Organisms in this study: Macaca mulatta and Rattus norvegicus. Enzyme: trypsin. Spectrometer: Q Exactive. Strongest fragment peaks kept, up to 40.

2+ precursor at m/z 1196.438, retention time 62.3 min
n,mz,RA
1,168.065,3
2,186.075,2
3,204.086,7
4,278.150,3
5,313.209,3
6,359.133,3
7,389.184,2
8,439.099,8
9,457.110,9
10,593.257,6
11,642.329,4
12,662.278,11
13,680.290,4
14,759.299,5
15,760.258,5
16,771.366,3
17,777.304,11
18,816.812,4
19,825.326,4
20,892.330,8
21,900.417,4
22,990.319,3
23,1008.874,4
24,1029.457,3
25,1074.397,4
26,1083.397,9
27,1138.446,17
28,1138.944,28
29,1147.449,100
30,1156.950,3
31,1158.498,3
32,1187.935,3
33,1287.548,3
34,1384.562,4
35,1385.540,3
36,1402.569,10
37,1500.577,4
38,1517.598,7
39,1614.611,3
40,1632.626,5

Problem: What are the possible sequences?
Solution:
1. RRAEEEEEEEDDDS[+79.9663]GEEMK (0.99)

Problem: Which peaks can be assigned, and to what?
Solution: 278.15 (y2), 313.21 (b2), 389.18 (y3-H2O), 593.26 (y5), 642.33 (b5), 662.28 (y6-H3PO4), 759.30 (b12++), 760.26 (y6), 771.37 (b6), 777.30 (y7-H3PO4), 816.81 (b13++), 892.33 (y8-H3PO4), 900.42 (b7), 990.32 (y8), 1008.87 (b17-H3PO4++), 1029.46 (b8), 1074.40 (b18-H3PO4++), 1147.45 (p-H3PO4++), 1158.50 (b9), 1187.94 (p-NH3++), 1287.55 (b10), 1384.56 (b11-H2O), 1385.54 (b11-NH3), 1402.57 (b11), 1500.58 (b12-NH3), 1517.60 (b12), 1614.61 (b13-H2O), 1632.63 (b13)

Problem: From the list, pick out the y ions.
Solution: y2, y5, y6 and y8.

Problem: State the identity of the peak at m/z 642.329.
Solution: At m/z 642.329: b5, corresponding to the first 5 residues (RRAEE), charge 1+.

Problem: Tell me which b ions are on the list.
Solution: b2, b5, b6, b7, b8, b9, b10, b11, b12 and b13.